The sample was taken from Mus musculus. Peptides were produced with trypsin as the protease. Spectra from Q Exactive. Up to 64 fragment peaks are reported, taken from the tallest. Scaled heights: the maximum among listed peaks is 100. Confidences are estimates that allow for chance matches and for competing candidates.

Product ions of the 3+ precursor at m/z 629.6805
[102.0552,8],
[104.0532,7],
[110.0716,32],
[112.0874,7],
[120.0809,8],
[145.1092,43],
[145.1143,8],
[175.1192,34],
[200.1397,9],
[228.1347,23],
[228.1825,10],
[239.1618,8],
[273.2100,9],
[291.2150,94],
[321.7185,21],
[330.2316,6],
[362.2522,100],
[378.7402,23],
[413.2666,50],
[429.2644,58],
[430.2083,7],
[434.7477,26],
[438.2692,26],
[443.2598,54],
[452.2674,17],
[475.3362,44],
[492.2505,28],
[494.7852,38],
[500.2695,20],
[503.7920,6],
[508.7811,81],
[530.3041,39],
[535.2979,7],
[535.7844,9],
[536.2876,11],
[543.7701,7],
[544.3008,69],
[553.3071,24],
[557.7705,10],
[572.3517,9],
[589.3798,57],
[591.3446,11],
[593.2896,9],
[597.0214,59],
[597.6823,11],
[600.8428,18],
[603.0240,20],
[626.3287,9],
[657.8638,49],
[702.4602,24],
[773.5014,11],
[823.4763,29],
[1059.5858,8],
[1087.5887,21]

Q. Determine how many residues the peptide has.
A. 12 amino acid residues.

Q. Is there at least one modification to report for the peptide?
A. Yes. Present: an iTRAQ 4-plex tag on the N-terminus, an iTRAQ 4-plex tag on K2, phosphorylation on S3 and an iTRAQ 4-plex tag on K12.

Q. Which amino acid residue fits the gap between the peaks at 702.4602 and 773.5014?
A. Difference 71.0412, in line with alanine (A) (residue mass 71.0371).

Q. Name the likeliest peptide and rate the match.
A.
1. (itraq4)-RK(itraq4)S(ph)NEMAINLAK(itraq4) [0.99]

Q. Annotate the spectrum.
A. 102.0552 (imm E), 104.0532 (imm M), 112.0874 (imm R-NH3), 145.1092 (tag ion), 200.1397 (internal IN-CO), 228.1347 (internal IN), 291.2150 (y1), 321.7185 (b3-H3PO4²⁺), 362.2522 (y2), 378.7402 (b4-H3PO4²⁺), 443.2598 (b5-H3PO4²⁺), 475.3362 (y3), 492.2505 (b5²⁺), 508.7811 (b6-H3PO4²⁺), 544.3008 (b7-H3PO4²⁺), 557.7705 (b6²⁺), 572.3517 (y4-NH3), 589.3798 (y4), 593.2896 (b7²⁺), 597.0214 (precursor-H3PO4³⁺), 600.8428 (b8-H3PO4²⁺), 657.8638 (b9-H3PO4²⁺), 702.4602 (y5), 773.5014 (y6), 1087.5887 (b7-H3PO4)

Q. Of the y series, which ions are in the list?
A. y1, y2, y3, y4, y5 and y6.